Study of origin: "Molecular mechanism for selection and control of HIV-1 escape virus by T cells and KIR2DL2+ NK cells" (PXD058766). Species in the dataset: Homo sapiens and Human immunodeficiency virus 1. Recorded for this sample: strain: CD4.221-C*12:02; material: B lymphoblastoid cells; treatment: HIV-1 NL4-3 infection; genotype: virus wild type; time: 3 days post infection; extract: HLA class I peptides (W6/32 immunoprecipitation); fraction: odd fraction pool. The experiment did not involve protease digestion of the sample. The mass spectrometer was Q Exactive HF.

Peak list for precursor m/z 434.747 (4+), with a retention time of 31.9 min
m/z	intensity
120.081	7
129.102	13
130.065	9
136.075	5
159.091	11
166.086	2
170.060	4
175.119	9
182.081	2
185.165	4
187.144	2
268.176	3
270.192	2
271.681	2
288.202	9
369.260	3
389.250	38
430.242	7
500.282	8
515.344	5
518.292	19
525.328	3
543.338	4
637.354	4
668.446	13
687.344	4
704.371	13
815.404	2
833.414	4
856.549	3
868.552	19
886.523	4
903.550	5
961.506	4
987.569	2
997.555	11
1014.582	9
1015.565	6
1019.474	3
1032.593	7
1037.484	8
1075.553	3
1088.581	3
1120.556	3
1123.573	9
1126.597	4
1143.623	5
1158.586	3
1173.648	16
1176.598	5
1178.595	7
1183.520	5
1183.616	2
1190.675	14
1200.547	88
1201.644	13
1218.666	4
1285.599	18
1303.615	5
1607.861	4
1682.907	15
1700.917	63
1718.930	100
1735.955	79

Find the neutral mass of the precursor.
It is 1734.959 Da, since (m/z − 1.00728) × 4 gives that value.

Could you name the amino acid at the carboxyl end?
Arginine [R].

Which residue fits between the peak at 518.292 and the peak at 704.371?
With a residue mass of 186.079, tryptophan (W) matches the gap of 186.079.

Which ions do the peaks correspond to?
175.119 y_1, 288.202 y_2, 389.250 y_3, 518.292 y_4, 704.371 y_5, 833.414 y_6, 961.506 y_7, 1075.553 y_8, 1176.598 y_9, 1607.861 y_12, 903.550 b_7, 1032.593 b_8, 1218.666 b_9, 270.192 y_2-H2O, 500.282 y_4-H2O, 687.344 y_5-NH3, 815.404 y_6-H2O, 1158.586 y_9-H2O, 268.176 b_2-NH3, 543.338 b_4-NH3, 271.681 b_4-H2O(2+), 886.523 b_7-NH3, 1014.582 b_8-H2O, 1015.565 b_8-NH3, 1201.644 b_9-NH3, 1190.675 a_9, 430.242 prec-H2O(4+), 1735.955 prec, 120.081 F immonium, 159.091 W immonium

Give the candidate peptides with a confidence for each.
1. KRKFTNKEWETIR	firm

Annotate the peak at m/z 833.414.
That's y_6 at m/z 833.414, in other words the last 6 residues (EWETIR), charge 1+.

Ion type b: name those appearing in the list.
b7, b8 and b9.

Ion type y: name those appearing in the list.
y1, y2, y3, y4, y5, y6, y7, y8, y9 and y12.

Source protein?
L-aminoadipate-semialdehyde dehydrogenase-phosphopantetheinyl transferase (AASDHPPT, Q9NRN7, Homo sapiens), residues 149 to 161.